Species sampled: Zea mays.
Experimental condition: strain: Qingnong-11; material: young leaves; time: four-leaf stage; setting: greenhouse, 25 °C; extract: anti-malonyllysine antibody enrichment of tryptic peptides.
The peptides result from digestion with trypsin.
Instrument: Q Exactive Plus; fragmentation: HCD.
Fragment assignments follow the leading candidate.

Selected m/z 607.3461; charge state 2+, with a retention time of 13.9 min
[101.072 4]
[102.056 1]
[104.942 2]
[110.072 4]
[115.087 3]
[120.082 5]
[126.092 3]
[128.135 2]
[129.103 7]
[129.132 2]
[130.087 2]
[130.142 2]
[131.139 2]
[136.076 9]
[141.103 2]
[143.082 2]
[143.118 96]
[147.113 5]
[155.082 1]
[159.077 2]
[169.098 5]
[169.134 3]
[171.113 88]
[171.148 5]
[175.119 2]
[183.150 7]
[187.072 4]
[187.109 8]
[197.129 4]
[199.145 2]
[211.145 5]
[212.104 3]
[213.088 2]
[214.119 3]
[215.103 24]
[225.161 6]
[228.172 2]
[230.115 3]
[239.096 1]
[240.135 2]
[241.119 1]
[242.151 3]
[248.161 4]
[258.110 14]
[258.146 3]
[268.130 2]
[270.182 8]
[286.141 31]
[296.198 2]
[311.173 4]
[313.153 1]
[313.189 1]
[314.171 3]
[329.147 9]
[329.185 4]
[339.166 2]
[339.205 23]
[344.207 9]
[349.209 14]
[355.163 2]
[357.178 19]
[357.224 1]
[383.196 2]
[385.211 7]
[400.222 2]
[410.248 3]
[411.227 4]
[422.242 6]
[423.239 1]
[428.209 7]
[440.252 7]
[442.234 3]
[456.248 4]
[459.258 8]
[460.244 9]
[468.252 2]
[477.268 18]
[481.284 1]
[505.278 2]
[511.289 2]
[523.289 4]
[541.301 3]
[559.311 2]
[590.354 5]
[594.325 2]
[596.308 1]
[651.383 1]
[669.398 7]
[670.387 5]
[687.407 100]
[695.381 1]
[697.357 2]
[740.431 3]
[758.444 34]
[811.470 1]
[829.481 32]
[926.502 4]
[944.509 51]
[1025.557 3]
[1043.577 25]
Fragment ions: 147.113 -> y(1)+, 248.161 -> y(2)+, 349.209 -> y(3)+, 477.268 -> y(4)+, 590.354 -> y(5)+, 687.407 -> y(6)+, 344.207 -> y(6)++, 758.444 -> y(7)+, 829.481 -> y(8)+, 944.509 -> y(9)+, 1043.577 -> y(10)+, 171.113 -> b(2)+, 270.182 -> b(3)+, 385.211 -> b(4)+, 456.248 -> b(5)+, 129.103 -> y(1)-H2O+, 130.087 -> y(1)-NH3+, 459.258 -> y(4)-H2O+, 460.244 -> y(4)-NH3+, 669.398 -> y(6)-H2O+, 740.431 -> y(7)-H2O+, 811.470 -> y(8)-H2O+, 926.502 -> y(9)-H2O+, 1025.557 -> y(10)-H2O+, 143.118 -> a(2)+, 115.087 -> internal AA-CO, 141.103 -> internal AP-CO, 143.082 -> internal AA, 159.077 -> internal DA-CO, 169.098 -> internal AP, 171.148 -> internal VV-CO, 183.150 -> internal PI-CO, 187.072 -> internal DA, 187.109 -> internal VD-CO, 199.145 -> internal VV, 211.145 -> internal PI, 212.104 -> internal QT-H2O, 215.103 -> internal VD, 230.115 -> internal QT, 240.135 -> internal AAP, 242.151 -> internal IQ, 258.110 -> internal DAA, 286.141 -> internal VDA, 314.171 -> internal VVD, 339.205 -> internal PIQ, 355.163 -> internal DAAP, 357.178 -> internal VDAA, 410.248 -> internal APIQ, 440.252 -> internal PIQT, 541.301 -> internal PIQTT, 101.072 -> imm(Q)
Candidates:
- AVVDAAPIQTTK 0.99
Monoisotopic mass: 1212.6714 Da
Mass error: +5.1 ppm
Matched intensity: 84%
Order not fixed by the main ion series: A1-V2